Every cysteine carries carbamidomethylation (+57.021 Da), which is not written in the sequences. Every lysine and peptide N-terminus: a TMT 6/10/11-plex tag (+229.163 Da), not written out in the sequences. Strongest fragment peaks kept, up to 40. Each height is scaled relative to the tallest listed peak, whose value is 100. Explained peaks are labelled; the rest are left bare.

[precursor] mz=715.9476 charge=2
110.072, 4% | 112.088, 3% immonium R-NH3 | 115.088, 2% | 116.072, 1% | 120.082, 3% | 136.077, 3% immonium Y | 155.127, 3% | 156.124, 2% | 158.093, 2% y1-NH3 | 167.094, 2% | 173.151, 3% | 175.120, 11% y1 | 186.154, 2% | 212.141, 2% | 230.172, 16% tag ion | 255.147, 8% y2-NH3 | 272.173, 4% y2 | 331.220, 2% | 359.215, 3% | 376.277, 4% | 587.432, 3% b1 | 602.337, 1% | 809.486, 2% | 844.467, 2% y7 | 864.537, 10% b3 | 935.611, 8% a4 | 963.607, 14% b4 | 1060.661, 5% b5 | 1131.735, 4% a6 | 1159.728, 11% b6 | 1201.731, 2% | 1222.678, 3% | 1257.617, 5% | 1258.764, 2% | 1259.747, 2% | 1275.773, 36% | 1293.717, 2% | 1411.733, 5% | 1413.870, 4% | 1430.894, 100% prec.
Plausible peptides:
#1 KYNVPVPR | 99%
Modifications: only the fixed ones
Precursor error: -0.3 ppm
Bonds covered: 6 of 7
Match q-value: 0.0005
Source protein: Succinate--CoA ligase [ADP-forming] subunit beta (sucC, Q0KE75)
Taxon: Cupriavidus necator

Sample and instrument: The sample comes from Cupriavidus necator H16. Sample details: strain: H16; material: cells. Peptides were generated by digestion with trypsin. MS used: Q Exactive. Fragments with a clear isotope pattern were recalculated as singly charged ions.